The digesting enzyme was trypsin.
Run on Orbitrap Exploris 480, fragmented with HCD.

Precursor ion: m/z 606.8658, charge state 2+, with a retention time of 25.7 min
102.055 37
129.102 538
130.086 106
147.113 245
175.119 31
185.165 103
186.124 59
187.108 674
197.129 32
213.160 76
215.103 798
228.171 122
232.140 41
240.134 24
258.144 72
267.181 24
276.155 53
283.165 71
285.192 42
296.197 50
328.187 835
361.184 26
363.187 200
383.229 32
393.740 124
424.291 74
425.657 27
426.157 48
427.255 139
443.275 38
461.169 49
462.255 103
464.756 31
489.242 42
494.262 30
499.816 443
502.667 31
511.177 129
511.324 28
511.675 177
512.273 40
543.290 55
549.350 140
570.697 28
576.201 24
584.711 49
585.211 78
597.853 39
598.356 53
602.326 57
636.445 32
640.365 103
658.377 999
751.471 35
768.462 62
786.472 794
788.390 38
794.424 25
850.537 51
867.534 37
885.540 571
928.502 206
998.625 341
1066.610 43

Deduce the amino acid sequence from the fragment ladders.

Precursor record: m/z 606.8658 | charge 2+ | neutral mass 1211.717 Da.

y ladder from the C-terminus, baseline water + proton = 19.018:
y1 147.113: +128.095 = K
y2 276.155: +129.042 = E
y3 363.187: +87.032 = S
y4 462.255: +99.068 = V
y6 658.377: +196.122 = a gap consistent with P + V
y7 786.472: +128.095 = K
y8 885.540: +99.068 = V
y9 998.625: +113.085 = L/I
From the last y ion to the whole peptide (MH+): 214.10 = a gap consistent with D + V

Beginning at a proton (1.007), read the b ions from the N-terminus:
b2 215.103: +214.096 = a gap consistent with D + V
b3 328.187: +113.084 = L/I
b4 427.255: +99.068 = V
b 751.471: +324.216 = unidentified residues
b 850.537: +99.066 = V
b 1066.610: +216.073 = a gap consistent with D + T, or E + S
Beyond the last b ion, up to the whole peptide (MH+, less water): 128.10 = K

That gives {214.096}LVK{196.122}VSEK; these steps do not settle the rest. Leu and Ile weigh the same, so both are written L.

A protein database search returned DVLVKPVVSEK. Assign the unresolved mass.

The gap of 214.096 is DV, calculated 214.095.
The gap of 196.122 is PV, calculated 196.121.
Its calculated mass is 1211.713 Da, and the precursor gives 1211.717.

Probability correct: 99%
Matched peaks:
y1 147.113
y2 276.155
y3 363.187
y4 462.255
y6 658.377
y7 786.472
y7²⁺ 393.740
y8 885.540
y8²⁺ 443.275
y9 998.625
y9²⁺ 499.816
y10²⁺ 549.350
b2 215.103
b3 328.187
b4 427.255
b7 751.471
b8 850.537
b10 1066.610
y1-H2O 129.102
y1-NH3 130.086
y2-H2O 258.144
y6-H2O 640.365
y7-H2O 768.462
y8-H2O 867.534
a2 187.108
prec-H2O²⁺ 597.853
prec-NH3²⁺ 598.356
int. VL-CO 185.165
int. PV 197.129
int. VL 213.160
int. VK 228.171
int. PVV 296.197
int. PVVS 383.229
int. VKPV 424.291
int. PVVSE 512.273
immonium E 102.055